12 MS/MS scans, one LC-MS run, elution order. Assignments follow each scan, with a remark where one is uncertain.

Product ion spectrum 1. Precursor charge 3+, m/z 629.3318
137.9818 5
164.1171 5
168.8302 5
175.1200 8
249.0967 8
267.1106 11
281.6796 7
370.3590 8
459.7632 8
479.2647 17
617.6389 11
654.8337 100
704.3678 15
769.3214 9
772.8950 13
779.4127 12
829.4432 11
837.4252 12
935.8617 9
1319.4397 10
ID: LVEHVPGQPVRNPQC[+57.0215]R
Assignment confidence: high
Could also be: nothing close
Observed mass: 1884.974 Da
Assignments: 175.1200 (y1); 654.8337 (y11(2+)); 704.3678 (y12(2+)); 772.8950 (y13(2+)); 837.4252 (y14(2+)); 479.2647 (b4); 249.0967 (internal EH-H2O); 267.1106 (internal EH)

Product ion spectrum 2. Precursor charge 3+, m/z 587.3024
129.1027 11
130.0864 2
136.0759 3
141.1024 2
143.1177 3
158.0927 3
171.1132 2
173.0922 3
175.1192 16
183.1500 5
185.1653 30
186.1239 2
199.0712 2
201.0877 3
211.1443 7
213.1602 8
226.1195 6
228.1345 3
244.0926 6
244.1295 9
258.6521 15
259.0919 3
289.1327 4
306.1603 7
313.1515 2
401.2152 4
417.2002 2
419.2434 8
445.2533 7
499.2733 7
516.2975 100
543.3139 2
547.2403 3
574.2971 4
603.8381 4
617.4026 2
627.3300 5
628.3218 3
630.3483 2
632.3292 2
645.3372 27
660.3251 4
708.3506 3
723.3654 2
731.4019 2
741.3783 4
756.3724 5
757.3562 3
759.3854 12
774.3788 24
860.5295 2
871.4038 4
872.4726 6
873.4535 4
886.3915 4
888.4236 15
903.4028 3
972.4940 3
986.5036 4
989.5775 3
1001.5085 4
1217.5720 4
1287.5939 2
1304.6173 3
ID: LVDKSSELNEEPLMR
Assignment confidence: very high
Could also be: nothing close
Observed mass: 1758.885 Da
Assignments: 175.1192 (y1); 306.1603 (y2); 419.2434 (y3); 516.2975 (y4); 258.6521 (y4(2+)); 645.3372 (y5); 774.3788 (y6); 888.4236 (y7); 1001.5085 (y8); 1217.5720 (y10); 1304.6173 (y11); 213.1602 (b2); 543.3139 (b5); 630.3483 (b6); 759.3854 (b7); 872.4726 (b8); 986.5036 (b9); 158.0927 (y1-NH3); 289.1327 (y2-NH3); 499.2733 (y4-NH3); 627.3300 (y5-H2O); 756.3724 (y6-H2O); 757.3562 (y6-NH3); 871.4038 (y7-NH3); 1287.5939 (y11-NH3); 708.3506 (y12-NH3(2+)); 741.3783 (b7-H2O); 185.1653 (a2); 183.1500 (internal PL-CO); 211.1443 (internal PL); 228.1345 (internal LN); 244.0926 (internal NE); 244.1295 (internal DK); 259.0919 (internal EE); 417.2002 (internal SSEL)

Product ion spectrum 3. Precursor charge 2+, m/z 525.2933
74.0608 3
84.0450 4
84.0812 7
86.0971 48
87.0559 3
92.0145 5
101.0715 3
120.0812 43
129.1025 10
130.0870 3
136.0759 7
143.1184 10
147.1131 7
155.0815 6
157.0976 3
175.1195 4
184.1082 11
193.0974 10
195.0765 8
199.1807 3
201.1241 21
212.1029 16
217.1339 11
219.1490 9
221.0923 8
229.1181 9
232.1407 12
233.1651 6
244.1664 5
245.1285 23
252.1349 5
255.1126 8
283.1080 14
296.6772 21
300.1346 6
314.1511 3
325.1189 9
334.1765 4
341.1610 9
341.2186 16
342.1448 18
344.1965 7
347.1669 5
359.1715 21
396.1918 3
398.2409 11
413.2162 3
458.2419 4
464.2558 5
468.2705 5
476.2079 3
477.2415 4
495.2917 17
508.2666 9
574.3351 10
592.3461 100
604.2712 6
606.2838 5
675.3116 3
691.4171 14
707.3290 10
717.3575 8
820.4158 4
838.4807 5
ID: NPFVPPGPPK
Assignment confidence: very high
Could also be: nothing close
Observed mass: 1048.572 Da
Assignments: 147.1131 (y1); 244.1664 (y2); 341.2186 (y3); 398.2409 (y4); 495.2917 (y5); 592.3461 (y6); 296.6772 (y6(2+)); 691.4171 (y7); 838.4807 (y8); 468.2705 (y9(2+)); 212.1029 (b2); 359.1715 (b3); 458.2419 (b4); 129.1025 (y1-H2O); 130.0870 (y1-NH3); 195.0765 (b2-NH3); 341.1610 (b3-H2O); 342.1448 (b3-NH3); 87.0559 (a1); 184.1082 (a2); 155.0815 (internal PG); 217.1339 (internal PF-CO); 245.1285 (internal PF); 252.1349 (internal PPG); 344.1965 (internal PFV); 84.0812 (imm(K-NH3)); 120.0812 (imm(F))
Probable second peptide in the scan: DILTESAGSR [z=2] - 175.1195 (y1); 229.1181 (b2); 477.2415 (y5); 606.2838 (y6); 707.3290 (y7); 820.4158 (y8)

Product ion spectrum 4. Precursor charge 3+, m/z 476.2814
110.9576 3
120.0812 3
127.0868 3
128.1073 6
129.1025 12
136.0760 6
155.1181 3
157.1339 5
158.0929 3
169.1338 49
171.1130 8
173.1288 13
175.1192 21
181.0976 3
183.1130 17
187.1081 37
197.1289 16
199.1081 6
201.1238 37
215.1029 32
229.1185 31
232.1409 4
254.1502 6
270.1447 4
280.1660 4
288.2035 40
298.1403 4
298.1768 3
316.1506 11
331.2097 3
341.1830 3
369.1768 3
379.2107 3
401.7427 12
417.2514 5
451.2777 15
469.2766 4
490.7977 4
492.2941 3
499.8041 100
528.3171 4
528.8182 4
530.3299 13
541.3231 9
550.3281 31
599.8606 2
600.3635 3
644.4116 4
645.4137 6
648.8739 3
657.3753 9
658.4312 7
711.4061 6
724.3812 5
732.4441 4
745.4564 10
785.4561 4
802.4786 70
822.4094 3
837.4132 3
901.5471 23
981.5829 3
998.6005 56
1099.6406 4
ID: IDVTPVGSKLEIR
Assignment confidence: very high
Could also be: nothing close
Observed mass: 1425.822 Da
Assignments: 175.1192 (y1); 288.2035 (y2); 530.3299 (y4); 658.4312 (y5); 745.4564 (y6); 802.4786 (y7); 401.7427 (y7(2+)); 901.5471 (y8); 451.2777 (y8(2+)); 998.6005 (y9); 499.8041 (y9(2+)); 1099.6406 (y10); 550.3281 (y10(2+)); 599.8606 (y11(2+)); 657.3753 (y12(2+)); 229.1185 (b2); 158.0929 (y1-NH3); 785.4561 (y7-NH3); 981.5829 (y9-NH3); 490.7977 (y9-H2O(2+)); 541.3231 (y10-H2O(2+)); 201.1238 (a2); 169.1338 (internal PV-CO); 171.1130 (internal TP-CO); 181.0976 (internal TP-H2O); 187.1081 (internal DV-CO); 197.1289 (internal PV); 199.1081 (internal TP); 215.1029 (internal DV); 254.1502 (internal PVG); 280.1660 (internal VTP-H2O); 298.1403 (internal DVT-H2O); 298.1768 (internal VTP); 316.1506 (internal DVT); 341.1830 (internal PVGS); 469.2766 (internal PVGSK); 600.3635 (y11(2+) M+1)

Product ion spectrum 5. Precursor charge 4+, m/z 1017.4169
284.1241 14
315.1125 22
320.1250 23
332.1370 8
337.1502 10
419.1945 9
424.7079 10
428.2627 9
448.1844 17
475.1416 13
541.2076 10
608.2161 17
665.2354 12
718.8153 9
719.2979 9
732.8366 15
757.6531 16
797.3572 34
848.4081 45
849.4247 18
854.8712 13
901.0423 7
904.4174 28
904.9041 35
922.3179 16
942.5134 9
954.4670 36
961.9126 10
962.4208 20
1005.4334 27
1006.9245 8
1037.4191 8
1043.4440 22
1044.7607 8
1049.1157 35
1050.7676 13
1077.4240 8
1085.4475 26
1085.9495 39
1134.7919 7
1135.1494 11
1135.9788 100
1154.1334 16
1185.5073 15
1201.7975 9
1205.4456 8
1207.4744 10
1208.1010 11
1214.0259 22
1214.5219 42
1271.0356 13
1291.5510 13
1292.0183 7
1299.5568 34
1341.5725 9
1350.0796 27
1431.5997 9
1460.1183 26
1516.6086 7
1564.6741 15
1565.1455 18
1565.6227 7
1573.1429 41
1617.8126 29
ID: DGFQC[+57.0215]GPC[+57.0215]PEGYTGNGVTC[+57.0215]SDVDEC[+57.0215]RYHPC[+57.0215]YPGVR
Assignment confidence: very high
Could also be: nothing close
Observed mass: 4065.638 Da
Assignments: 428.2627 (y4); 848.4081 (y7); 424.7079 (y7(2+)); 732.8366 (y11(2+)); 797.3572 (y12(2+)); 854.8712 (y13(2+)); 904.4174 (y14(2+)); 961.9126 (y15(2+)); 1005.4334 (y16(2+)); 1085.4475 (y17(2+)); 1135.9788 (y18(2+)); 757.6531 (y18(3+)); 1185.5073 (y19(2+)); 1214.0259 (y20(2+)); 1271.0356 (y21(2+)); 1299.5568 (y22(2+)); 1350.0796 (y23(2+)); 1431.5997 (y24(2+)); 1460.1183 (y25(2+)); 1049.1157 (y27(3+)); 1134.7919 (y29(3+)); 320.1250 (b3); 448.1844 (b4); 608.2161 (b5); 665.2354 (b6); 922.3179 (b8); 1205.4456 (b11); 1341.5725 (y23-NH3(2+)); 1564.6741 (y27-NH3(2+)); 284.1241 (internal PEG); 315.1125 (internal C[+57.0215]GP); 475.1416 (internal C[+57.0215]GPC[+57.0215]); 541.2076 (internal PC[+57.0215]PEG); 962.4208 (y15(2+) M+1); 1085.9495 (y17(2+) M+1); 1214.5219 (y20(2+) M+1)

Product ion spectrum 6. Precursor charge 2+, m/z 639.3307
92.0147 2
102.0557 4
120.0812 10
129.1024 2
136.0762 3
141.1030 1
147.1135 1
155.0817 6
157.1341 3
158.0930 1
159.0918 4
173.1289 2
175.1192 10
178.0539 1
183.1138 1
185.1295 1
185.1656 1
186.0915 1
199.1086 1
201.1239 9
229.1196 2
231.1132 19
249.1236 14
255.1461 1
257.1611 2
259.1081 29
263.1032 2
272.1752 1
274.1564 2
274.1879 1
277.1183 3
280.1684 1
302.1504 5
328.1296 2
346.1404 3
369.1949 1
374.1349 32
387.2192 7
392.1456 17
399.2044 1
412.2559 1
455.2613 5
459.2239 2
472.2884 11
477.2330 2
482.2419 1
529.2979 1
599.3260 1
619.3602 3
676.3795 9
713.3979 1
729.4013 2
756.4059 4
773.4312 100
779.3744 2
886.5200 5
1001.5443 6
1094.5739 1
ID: EFDIPGFPTVR
Assignment confidence: very high
Could also be: nothing close
Observed mass: 1276.647 Da
Assignments: 175.1192 (y1); 274.1879 (y2); 472.2884 (y4); 619.3602 (y5); 676.3795 (y6); 773.4312 (y7); 387.2192 (y7(2+)); 886.5200 (y8); 1001.5443 (y9); 277.1183 (b2); 392.1456 (b3); 158.0930 (y1-NH3); 257.1611 (y2-NH3); 455.2613 (y4-NH3); 756.4059 (y7-NH3); 259.1081 (b2-H2O); 374.1349 (b3-H2O); 102.0557 (a1); 249.1236 (a2); 155.0817 (internal PG); 173.1289 (internal TV-CO); 183.1138 (internal TV-H2O); 199.1086 (internal PT); 201.1239 (internal TV); 229.1196 (internal DI); 263.1032 (internal FD); 302.1504 (internal PGF); 399.2044 (internal PGFP); 120.0812 (imm(F))

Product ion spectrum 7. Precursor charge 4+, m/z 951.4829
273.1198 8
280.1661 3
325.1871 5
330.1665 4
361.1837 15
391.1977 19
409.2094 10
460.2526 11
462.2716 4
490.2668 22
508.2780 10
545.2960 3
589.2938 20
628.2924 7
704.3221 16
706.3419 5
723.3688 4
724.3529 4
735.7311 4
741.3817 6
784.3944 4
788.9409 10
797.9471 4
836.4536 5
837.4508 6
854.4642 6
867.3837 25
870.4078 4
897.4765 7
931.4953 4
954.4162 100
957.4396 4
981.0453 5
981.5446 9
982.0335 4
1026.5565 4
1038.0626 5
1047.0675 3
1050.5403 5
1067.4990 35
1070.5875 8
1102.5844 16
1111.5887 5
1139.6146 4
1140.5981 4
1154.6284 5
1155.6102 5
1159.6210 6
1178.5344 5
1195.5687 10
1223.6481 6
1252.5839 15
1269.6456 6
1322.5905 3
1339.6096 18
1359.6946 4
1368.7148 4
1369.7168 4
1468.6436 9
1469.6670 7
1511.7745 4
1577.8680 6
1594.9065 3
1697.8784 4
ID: QPVTVSELVDSGILRPSTVNELESGQISYDEVGER
Assignment confidence: very high
Could also be: nothing close
Observed mass: 3801.902 Da
Assignments: 361.1837 (y3); 460.2526 (y4); 589.2938 (y5); 704.3221 (y6); 867.3837 (y7); 954.4162 (y8); 1067.4990 (y9); 1195.5687 (y10); 1252.5839 (y11); 1339.6096 (y12); 1468.6436 (y13); 325.1871 (b3); 741.3817 (b7); 854.4642 (b8); 1594.9065 (b15); 797.9471 (b15(2+)); 1047.0675 (b20(2+)); 1111.5887 (b21(2+)); 1368.7148 (b26(2+)); 1178.5344 (y10-NH3); 1322.5905 (y12-NH3); 409.2094 (b4-NH3); 508.2780 (b5-NH3); 723.3688 (b7-H2O); 724.3529 (b7-NH3); 836.4536 (b8-H2O); 1050.5403 (b10-H2O); 1577.8680 (b15-NH3); 788.9409 (b15-H2O(2+)); 931.4953 (b18-H2O(2+)); 981.0453 (b19-H2O(2+)); 981.5446 (b19-NH3(2+)); 1038.0626 (b20-H2O(2+)); 1102.5844 (b21-H2O(2+)); 1159.6210 (b22-NH3(2+)); 1223.6481 (b23-H2O(2+)); 1359.6946 (b26-H2O(2+)); 273.1198 (internal SGQ); 330.1665 (internal SEL); 628.2924 (internal PSTVNE)

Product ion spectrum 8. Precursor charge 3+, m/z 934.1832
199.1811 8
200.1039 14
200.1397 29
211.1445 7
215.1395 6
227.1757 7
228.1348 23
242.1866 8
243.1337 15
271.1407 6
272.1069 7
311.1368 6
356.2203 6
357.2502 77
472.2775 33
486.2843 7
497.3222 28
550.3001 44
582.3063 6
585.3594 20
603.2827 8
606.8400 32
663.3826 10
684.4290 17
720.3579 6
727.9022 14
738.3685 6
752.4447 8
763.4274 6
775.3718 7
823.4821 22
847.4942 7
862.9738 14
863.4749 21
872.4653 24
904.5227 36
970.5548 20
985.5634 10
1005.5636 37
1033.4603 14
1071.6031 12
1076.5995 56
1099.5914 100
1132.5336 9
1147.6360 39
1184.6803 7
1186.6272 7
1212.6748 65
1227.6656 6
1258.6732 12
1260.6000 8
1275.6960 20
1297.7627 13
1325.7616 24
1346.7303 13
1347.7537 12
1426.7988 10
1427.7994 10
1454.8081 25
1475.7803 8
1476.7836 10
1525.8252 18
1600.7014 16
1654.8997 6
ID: no reliable match
Observed mass: 2799.528 Da

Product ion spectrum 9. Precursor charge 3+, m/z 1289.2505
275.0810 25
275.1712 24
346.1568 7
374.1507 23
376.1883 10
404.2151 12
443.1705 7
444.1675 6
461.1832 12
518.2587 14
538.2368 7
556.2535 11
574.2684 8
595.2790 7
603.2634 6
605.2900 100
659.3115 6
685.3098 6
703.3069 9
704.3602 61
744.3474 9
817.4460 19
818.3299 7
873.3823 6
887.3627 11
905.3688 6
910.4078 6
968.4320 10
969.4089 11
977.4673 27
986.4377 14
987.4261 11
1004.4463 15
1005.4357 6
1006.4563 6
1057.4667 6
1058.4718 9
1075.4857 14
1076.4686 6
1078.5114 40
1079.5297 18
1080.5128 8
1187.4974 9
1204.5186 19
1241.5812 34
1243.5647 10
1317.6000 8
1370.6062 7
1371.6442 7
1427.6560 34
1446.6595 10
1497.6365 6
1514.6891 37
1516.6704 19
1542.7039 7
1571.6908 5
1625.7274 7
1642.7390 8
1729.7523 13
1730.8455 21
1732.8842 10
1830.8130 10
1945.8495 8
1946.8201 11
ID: C[+57.0215]NVSLEDSVAELELFDVDTSQSGEYTC[+57.0215]IVSNEAGK
Assignment confidence: very high
Could also be: nothing close
Observed mass: 3864.730 Da
Assignments: 275.1712 (y3); 404.2151 (y4); 518.2587 (y5); 605.2900 (y6); 704.3602 (y7); 817.4460 (y8); 977.4673 (y9); 1078.5114 (y10); 1241.5812 (y11); 1370.6062 (y12); 1427.6560 (y13); 1514.6891 (y14); 1642.7390 (y15); 1729.7523 (y16); 1830.8130 (y17); 1945.8495 (y18); 275.0810 (b2); 374.1507 (b3); 461.1832 (b4); 574.2684 (b5); 703.3069 (b6); 818.3299 (b7); 905.3688 (b8); 1004.4463 (b9); 1075.4857 (b10); 1204.5186 (b11); 1317.6000 (b12); 1446.6595 (b13); 1497.6365 (y14-NH3); 1625.7274 (y15-NH3); 443.1705 (b4-H2O); 556.2535 (b5-H2O); 685.3098 (b6-H2O); 887.3627 (b8-H2O); 986.4377 (b9-H2O); 987.4261 (b9-NH3); 1057.4667 (b10-H2O); 1187.4974 (b11-NH3); 1542.7039 (b14-NH3); 346.1568 (a3); 376.1883 (internal LFD); 538.2368 (internal YTC[+57.0215]I)

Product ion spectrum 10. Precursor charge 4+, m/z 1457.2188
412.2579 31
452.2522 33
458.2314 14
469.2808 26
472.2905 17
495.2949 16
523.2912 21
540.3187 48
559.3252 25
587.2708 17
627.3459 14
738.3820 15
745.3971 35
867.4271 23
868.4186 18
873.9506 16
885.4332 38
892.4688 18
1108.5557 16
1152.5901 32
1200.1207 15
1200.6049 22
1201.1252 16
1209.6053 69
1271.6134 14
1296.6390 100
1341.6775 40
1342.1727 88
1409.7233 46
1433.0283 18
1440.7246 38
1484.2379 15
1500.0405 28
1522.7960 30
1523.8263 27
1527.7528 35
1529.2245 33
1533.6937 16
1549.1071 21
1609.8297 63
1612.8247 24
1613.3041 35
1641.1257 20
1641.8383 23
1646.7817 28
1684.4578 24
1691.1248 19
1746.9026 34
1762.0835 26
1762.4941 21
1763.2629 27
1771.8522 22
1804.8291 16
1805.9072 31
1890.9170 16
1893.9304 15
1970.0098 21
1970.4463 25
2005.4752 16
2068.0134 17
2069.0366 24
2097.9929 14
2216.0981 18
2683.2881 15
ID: no reliable match
Observed mass: 5824.846 Da

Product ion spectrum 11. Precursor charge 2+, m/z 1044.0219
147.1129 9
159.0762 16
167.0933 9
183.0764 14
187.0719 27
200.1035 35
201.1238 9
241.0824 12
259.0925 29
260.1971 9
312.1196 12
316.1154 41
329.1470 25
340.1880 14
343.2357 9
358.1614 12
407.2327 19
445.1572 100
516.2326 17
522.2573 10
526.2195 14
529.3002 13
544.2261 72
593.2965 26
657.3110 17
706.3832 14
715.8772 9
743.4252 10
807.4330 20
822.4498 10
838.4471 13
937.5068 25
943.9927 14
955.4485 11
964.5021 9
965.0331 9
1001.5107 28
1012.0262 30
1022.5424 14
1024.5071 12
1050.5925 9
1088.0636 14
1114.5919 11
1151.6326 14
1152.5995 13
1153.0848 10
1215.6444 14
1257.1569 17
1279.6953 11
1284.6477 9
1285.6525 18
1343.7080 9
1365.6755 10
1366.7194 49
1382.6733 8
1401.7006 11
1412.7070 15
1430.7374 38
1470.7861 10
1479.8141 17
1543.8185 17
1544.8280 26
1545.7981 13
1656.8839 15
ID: no confident match
Observed mass: 2086.029 Da

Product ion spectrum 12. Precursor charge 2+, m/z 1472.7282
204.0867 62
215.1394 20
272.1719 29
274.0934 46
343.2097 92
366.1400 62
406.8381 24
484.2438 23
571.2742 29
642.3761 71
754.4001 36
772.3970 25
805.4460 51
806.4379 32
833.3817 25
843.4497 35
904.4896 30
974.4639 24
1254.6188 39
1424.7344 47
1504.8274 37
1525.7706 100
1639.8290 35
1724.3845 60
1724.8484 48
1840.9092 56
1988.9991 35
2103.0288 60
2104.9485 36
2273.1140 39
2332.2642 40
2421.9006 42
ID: TGLDSPTGIDFSDITANSFTVYWIAPR
Assignment confidence: high
Could also be: nothing close
Observed mass: 2943.442 Da
Assignments: 272.1719 (y2); 343.2097 (y3); 642.3761 (y5); 805.4460 (y6); 904.4896 (y7); 1424.7344 (y12); 1525.7706 (y13); 1840.9092 (y16); 2103.0288 (y18); 2273.1140 (y20); 571.2742 (b6); 754.4001 (y13-H2O(2+)); 215.1394 (internal IT); 484.2438 (internal PTGID)

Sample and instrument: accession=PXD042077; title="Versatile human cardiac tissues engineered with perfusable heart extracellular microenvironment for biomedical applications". Sample source (organism): Sus scrofa domesticus. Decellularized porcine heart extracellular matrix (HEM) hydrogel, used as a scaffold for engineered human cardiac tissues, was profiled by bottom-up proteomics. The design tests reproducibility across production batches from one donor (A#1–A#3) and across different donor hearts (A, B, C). Porcine hearts decellularized and processed to ECM hydrogel; bottom-up proteomics digestion; LC-MS/MS on Q Exactive HF. Sample conditions: material: decellularized heart extracellular matrix hydrogel. Digestion was done with trypsin. Mass spectrometer: Q Exactive HF. Fragmentation method: HCD.